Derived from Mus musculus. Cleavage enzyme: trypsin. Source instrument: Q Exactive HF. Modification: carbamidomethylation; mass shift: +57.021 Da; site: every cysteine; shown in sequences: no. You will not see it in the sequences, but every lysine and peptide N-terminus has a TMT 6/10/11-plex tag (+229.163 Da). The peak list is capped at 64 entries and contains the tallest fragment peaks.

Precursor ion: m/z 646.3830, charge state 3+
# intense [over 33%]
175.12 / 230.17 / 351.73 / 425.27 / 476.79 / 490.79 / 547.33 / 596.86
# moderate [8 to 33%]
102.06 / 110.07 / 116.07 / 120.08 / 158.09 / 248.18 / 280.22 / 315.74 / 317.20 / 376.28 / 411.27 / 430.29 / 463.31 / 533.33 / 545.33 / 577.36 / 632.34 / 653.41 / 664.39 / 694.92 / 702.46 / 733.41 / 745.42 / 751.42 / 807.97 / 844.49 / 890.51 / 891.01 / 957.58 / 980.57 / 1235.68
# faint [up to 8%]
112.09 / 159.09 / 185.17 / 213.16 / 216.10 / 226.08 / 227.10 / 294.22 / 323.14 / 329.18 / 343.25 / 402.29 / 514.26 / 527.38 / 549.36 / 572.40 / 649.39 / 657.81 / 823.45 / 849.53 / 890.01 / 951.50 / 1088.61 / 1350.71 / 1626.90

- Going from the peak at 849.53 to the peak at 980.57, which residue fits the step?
  Between the peaks lies a gap of 131.04, matching methionine (M), for which the residue mass is 131.04.

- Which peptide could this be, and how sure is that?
  1. KDFMIVLTNLER, 0.99

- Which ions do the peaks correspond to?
  102.06 is immonium E | 112.09 is immonium R-17 | 120.08 is immonium F | 158.09 is y1-17 | 175.12 is y1 | 185.17 is IV-28 internal | 213.16 is IV internal | 216.10 is TN internal | 230.17 is whole tag | 294.22 is b1^2+ | 329.18 is LTN internal | 351.73 is b2^2+ | 425.27 is b3^2+ | 490.79 is b4^2+ | 514.26 is y4-17 | 547.33 is b5^2+ | 596.86 is b6^2+ | 632.34 is y5 | 653.41 is b7^2+ | 694.92 is b8-18^2+ | 702.46 is b2 | 745.42 is y6 | 844.49 is y7 | 849.53 is b3 | 957.58 is y8 | 980.57 is b4 | 1088.61 is y9 | 1235.68 is y10 | 1350.71 is y11

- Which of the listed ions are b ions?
  b1, b2, b3, b4, b5, b6 and b7.